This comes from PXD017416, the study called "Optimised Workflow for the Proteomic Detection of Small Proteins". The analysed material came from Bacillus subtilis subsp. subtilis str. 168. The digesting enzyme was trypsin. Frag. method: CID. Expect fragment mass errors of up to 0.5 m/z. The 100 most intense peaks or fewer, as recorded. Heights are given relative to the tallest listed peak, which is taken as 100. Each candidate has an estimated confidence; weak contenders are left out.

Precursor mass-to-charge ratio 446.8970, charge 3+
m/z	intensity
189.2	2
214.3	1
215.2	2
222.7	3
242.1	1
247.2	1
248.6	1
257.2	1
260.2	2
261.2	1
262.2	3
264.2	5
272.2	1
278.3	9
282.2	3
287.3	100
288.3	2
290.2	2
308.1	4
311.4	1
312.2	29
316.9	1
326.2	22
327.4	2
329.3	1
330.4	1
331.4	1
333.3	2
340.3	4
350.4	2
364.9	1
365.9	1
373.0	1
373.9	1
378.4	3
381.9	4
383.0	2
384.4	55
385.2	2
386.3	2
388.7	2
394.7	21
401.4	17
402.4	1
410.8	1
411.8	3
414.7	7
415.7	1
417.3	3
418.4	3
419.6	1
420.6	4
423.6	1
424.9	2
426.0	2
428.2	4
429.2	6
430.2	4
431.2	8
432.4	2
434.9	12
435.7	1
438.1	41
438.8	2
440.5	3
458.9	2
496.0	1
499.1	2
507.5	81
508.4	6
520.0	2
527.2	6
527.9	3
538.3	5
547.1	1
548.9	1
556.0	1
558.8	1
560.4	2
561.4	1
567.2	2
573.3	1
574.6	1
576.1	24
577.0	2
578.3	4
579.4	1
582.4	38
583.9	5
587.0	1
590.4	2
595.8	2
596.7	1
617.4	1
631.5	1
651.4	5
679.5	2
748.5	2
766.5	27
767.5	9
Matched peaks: 287.3 [y4 2+] | 401.4 [y6 2+] | 458.9 [y7 2+] | 507.5 [y8 2+] | 576.1 [y9 2+] | 538.3 [b5] | 651.4 [b6] | 766.5 [b7] | 326.2 [b3 or b6 2+] | 767.5 [b7 iso1]
Plausible peptides:
1. STHPDLDERIR - near certain, 99%
Modifications: none
Formula: C55H91N19O20
Calculated monoisotopic mass: 1337.6688 Da
Error: +0.3 ppm
Cleavages seen: 6 of 10
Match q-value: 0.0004
Protein match: Protease HtpX homolog (htpX, O31657)
Location: 283-293
Taxon: Bacillus subtilis
Neutral mass: 1337.669 Da
Order not fixed by the main ion series: S1-T2, E8-R11